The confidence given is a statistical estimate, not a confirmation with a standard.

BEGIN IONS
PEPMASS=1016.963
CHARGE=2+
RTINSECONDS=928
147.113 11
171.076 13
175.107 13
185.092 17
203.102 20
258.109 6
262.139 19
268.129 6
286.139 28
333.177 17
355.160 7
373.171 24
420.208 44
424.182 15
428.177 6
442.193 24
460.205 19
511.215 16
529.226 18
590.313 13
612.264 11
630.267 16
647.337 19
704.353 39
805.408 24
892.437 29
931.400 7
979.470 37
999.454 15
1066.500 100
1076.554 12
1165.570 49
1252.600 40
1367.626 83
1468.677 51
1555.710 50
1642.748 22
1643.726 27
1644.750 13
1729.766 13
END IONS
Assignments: y1+ +K (147.113), y2+ +D (262.139), y3+ +A (333.177), y4+ +S (420.208), y6+ +GL (590.313), y7+ +G (647.337), y8+ +G (704.353), y9+ +T (805.408), y10+ +S (892.437), y11+ +S (979.470), y12+ +S (1066.500), y13+ +V (1165.570), y14+ +S (1252.600), y15+ +N[+0.9840] (1367.626), y16+ +T (1468.677), y17+ +S (1555.710), y18+ +S (1642.748), y19+ +S (1729.766), b2+ +TT (203.102), b2-H2O+ (185.092), b3-H2O+ (286.139), b4-H2O+ (373.171), b5-H2O+ (460.205), a2+ (175.107)
Potential peptides: {"TTTSSSTN[+0.9840]SVSSSTGGGLSADK": 0.99}
Modifications: deamidation on N8
Molecular formula: C78H133N23O40
Calculated mass: 2031.9080 Da
Bond coverage: 19 of 21
From protein: SHSP domain-containing protein (NEZAVI_LOCUS4664, A0A9P0EHG6)
Organism: Nezara viridula
Precursor neutral mass: 2031.911 Da
Residues whose order the peaks leave open: G17-L18

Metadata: Origin (species): Nezara viridula. The protease here was trypsin. The mass spectrometer used for acquisition was Q Exactive Plus.